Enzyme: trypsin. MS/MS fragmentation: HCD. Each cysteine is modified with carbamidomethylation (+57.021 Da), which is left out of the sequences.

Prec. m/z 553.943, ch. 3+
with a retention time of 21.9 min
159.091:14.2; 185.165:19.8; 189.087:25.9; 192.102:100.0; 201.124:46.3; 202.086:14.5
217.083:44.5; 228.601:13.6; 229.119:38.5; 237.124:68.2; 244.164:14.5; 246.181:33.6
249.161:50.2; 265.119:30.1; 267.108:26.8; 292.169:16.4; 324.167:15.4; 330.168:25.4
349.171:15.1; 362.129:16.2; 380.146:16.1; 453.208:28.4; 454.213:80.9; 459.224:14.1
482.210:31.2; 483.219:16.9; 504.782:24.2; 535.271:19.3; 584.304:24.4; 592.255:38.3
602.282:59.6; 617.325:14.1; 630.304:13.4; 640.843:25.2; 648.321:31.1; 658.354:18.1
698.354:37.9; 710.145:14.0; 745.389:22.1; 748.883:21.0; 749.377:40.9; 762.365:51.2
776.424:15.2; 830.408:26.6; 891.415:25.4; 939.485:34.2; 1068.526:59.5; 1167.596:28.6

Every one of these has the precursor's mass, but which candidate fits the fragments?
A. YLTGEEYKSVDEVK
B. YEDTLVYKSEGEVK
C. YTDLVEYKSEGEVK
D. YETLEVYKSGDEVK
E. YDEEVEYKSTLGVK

Option: C; peptide: YTDLVEYKSEGEVK.

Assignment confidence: very high
Peaks accounted for:
- 237.124: a2+
- 246.181: y2+
- 265.119: b2+
- 330.168: TDL internal
- 362.129: b3-H2O+
- 380.146: b3+
- 584.304: y10++
- 630.304: y6-H2O+
- 640.843: y11++
- 648.321: y6+
- 698.354: y12++
- 748.883: y13++
- 776.424: y7+
- 830.408: p++
- 939.485: y8+
- 1068.526: y9+
- 1167.596: y10+